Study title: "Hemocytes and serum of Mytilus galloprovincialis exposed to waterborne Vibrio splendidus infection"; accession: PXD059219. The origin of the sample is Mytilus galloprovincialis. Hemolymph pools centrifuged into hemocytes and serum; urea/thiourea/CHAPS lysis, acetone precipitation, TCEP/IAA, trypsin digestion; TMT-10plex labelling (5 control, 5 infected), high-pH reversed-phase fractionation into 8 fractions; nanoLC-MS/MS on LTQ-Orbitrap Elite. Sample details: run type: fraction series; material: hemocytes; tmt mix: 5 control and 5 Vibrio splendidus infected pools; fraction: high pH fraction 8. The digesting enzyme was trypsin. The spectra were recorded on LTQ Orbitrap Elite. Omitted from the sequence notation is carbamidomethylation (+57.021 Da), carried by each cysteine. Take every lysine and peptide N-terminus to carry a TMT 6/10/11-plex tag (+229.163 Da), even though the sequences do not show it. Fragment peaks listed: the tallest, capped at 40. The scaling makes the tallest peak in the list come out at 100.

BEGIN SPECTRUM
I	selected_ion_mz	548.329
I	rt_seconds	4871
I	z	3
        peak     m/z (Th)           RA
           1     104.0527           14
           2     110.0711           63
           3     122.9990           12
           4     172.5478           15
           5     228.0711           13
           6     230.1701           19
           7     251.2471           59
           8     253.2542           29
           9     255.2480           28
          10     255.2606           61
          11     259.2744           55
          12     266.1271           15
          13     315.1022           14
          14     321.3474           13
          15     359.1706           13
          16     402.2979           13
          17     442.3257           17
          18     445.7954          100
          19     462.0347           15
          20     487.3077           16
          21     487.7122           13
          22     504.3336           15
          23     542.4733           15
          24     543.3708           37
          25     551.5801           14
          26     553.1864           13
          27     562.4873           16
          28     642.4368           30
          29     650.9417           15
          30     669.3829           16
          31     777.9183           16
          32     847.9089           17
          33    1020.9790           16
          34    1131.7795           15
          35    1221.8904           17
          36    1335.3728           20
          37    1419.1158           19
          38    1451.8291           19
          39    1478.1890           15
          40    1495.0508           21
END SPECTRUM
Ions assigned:
110.0711  immonium H
543.3708  b3
642.4368  b4
230.1701  tag ion
442.3257  b2
487.3077  y2-NH3
504.3336  y2
104.0527  immonium M
Peptide: VLTVMHQTQK [90%]
Cleavages seen: 4 of 9
Source protein: Large ribosomal subunit protein uL29 (MGAL_10B068242, A0A8B6EN17)
Protein positions: 57-66
Species: Mytilus galloprovincialis
Measured neutral mass: 1641.965 Da
Order not shown by the fragments: V1-L2, M5-T8, Q9-K10